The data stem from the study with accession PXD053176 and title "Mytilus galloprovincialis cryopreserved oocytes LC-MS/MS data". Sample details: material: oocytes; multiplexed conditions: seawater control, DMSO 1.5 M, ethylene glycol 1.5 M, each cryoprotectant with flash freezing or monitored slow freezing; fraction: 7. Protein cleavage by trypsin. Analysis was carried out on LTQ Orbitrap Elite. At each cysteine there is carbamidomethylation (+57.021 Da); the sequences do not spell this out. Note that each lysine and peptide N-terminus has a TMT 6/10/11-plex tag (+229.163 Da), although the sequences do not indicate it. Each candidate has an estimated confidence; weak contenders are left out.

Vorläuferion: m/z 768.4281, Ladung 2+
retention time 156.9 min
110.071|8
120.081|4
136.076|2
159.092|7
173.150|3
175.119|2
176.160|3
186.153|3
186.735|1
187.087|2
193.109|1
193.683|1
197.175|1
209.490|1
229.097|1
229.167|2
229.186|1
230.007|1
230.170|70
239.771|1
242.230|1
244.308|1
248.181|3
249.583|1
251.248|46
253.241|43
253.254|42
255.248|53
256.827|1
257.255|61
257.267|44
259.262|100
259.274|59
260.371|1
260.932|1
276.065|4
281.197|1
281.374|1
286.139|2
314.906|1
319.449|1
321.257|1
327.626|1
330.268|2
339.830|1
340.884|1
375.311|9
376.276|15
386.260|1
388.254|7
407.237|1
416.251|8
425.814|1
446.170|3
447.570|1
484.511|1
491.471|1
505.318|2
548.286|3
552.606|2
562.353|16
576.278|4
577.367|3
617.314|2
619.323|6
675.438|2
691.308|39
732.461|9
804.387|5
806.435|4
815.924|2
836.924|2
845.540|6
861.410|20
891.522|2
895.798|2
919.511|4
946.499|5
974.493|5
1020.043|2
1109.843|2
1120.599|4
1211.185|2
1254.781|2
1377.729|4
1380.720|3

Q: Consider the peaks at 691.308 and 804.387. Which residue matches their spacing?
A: The gap comes to 113.079. The residue that fits is leucine or isoleucine (L/I), residue mass 113.084.

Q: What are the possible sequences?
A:
1. WCDIGLWK	very high

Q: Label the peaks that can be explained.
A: 376.28 y1 +K | 562.35 y2 +W | 675.44 y3 +L | 732.46 y4 +G | 845.54 y5 +I | 1120.60 y7 +CD | 416.25 b1 +W | 576.28 b2 +C | 691.31 b3 +D | 804.39 b4 +I | 861.41 b5 +G | 974.49 b6 +L | 388.25 a1 | 548.29 a2 | 946.50 a6 | 159.09 imm W | 230.17 cleaved tag

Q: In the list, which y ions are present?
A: y1, y2, y3, y4, y5 and y7.